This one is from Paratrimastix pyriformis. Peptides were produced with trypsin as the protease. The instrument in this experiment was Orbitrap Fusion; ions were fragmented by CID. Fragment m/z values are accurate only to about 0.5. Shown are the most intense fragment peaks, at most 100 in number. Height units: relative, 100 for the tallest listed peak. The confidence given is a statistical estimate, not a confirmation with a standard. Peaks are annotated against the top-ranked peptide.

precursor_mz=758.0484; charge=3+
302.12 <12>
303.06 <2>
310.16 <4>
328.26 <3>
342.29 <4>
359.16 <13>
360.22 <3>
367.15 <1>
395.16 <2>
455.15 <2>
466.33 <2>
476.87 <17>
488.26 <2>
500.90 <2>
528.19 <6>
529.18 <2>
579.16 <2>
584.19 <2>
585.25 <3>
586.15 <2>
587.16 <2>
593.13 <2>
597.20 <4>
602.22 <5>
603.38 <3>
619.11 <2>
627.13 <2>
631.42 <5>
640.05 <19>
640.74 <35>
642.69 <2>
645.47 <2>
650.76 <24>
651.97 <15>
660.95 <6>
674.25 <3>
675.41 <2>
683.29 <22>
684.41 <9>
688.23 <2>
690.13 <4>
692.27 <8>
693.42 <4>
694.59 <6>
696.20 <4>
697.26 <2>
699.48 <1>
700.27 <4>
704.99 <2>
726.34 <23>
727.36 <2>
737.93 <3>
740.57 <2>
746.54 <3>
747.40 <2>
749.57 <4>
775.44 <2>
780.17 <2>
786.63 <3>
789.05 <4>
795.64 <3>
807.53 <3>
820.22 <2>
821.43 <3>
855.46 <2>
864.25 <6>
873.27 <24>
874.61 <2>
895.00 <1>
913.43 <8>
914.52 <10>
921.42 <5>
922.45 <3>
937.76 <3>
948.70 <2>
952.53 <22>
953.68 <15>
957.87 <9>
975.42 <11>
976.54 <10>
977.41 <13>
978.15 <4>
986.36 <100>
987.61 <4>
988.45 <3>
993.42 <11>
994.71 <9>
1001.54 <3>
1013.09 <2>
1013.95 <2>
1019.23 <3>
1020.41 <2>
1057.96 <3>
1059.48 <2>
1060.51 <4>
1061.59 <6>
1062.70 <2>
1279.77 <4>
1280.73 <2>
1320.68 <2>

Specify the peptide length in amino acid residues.
The peptide is 21 residues long.

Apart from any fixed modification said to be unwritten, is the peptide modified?
Yes. To report: acetylation on the N-terminus.

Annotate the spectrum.
  359.16 y3 +PSR
  683.29 y6 +PQV
  952.53 y9 +PTA
  476.87 y9^2
  1279.77 y12 +PTE
  640.74 y12^2
  789.05 y15^2 +PTV
  873.27 y17^2 +PA
  986.36 y19^2 +PE
  302.12 b2 +(+42.01)-MQ
  528.19 b4 +PE
  696.20 b6 +PA
  993.42 b9 +PTV
  1320.68 b12 +PTE
  957.87 b18^2
  975.42 b9-H2O
  360.22 y3 13C
  529.18 b4 13C
  684.41 y6 13C
  697.26 b6 13C
  953.68 y9 13C
  1280.73 y12 13C

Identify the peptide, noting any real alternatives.
(+42.01)-MQPEPAPTVPTEPTAPQVPSR 99%

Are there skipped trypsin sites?
It has none.

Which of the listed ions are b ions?
b2, b4, b6, b9, b12 and b18.

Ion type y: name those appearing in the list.
y3, y6, y9, y12, y15, y17 and y19.